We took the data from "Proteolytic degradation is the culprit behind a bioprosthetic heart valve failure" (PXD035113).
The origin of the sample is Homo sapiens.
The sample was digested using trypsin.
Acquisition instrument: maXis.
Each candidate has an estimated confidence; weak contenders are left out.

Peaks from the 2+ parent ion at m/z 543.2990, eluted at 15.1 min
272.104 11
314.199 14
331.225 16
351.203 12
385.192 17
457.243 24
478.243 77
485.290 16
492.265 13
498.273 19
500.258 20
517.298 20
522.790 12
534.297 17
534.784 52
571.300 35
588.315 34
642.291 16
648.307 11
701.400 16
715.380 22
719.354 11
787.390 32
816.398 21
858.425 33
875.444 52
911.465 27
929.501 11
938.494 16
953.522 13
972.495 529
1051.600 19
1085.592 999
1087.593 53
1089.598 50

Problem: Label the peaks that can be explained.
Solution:
588.315	y5
701.400	y6 +I
351.203	y6²⁺
875.444	y8 +AC
972.495	y9 +P
385.192	b4
498.273	b5 +I
911.465	b9
500.258	y4-NH3
787.390	y7-NH3
858.425	y8-NH3
478.243	y9-NH3²⁺
534.784	precursor-NH3²⁺
272.104	int PAC

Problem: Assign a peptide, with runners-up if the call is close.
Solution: IPACIAGERR
Probability correct: 99%